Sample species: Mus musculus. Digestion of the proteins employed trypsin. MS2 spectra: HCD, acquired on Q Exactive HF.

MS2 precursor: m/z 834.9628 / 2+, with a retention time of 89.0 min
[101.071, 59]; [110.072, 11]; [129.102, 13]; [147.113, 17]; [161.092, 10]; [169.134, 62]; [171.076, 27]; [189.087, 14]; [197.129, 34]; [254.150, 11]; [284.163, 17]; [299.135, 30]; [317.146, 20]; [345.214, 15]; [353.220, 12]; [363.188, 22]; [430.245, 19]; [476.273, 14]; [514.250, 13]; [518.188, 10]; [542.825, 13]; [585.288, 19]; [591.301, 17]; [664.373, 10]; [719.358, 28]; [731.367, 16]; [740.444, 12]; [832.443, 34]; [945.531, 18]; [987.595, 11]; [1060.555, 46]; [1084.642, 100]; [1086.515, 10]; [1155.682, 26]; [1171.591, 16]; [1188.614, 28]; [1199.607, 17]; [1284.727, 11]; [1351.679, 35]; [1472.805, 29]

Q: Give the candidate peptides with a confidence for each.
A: {"PVSTEAPPIIFATPTK": "99%"}

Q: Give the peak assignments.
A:
y1-H2O 129.10
y1 147.11
internal ST-CO 161.09
a2 169.13
internal ST-H2O 171.08
internal ST 189.09
b2 197.13
b3 284.16
y3 345.21
b5 514.25
y10 2+ 542.83
b6 585.29
y6 664.37
y9 987.60
y10 1084.64
y11 1155.68
y12 1284.73
y14 1472.81